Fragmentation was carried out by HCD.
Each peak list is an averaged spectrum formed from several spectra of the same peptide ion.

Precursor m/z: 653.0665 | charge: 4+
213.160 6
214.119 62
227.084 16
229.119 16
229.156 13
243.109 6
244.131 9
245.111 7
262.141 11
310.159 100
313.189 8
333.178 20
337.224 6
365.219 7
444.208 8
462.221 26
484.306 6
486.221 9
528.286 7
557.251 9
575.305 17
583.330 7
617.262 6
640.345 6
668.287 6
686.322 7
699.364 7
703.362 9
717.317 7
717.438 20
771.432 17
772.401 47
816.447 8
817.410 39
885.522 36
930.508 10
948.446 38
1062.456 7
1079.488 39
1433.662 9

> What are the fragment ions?
262.14 is y_2 +DK; 333.18 is y_3 +A; 462.22 is y_4 +E; 575.31 is y_5 +I; 703.36 is y_6 +Q; 817.41 is y_7 +N; 948.45 is y_8 +M; 1079.49 is y_9 +M; 214.12 is b_2 +VN; 313.19 is b_3 +V; 699.36 is b_7; 244.13 is y_2-H2O; 245.11 is y_2-NH3; 444.21 is y_4-H2O; 1062.46 is y_9-NH3; 213.16 is internal IV; 229.12 is internal VE; 243.11 is internal NQ

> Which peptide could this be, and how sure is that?
VNVGDTLC(+57.02)IVEAMKMMNQIEADK - 99%

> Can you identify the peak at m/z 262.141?
At m/z 262.141: y_2, corresponding to the last 2 residues (DK), charge 1+.

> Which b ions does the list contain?
b2, b3 and b7.

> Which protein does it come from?
Biotin carboxyl carrier protein of acetyl-CoA carboxylase (accB, P0ABD8), residues 109 to 131.

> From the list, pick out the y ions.
y2, y3, y4, y5, y6, y7, y8 and y9.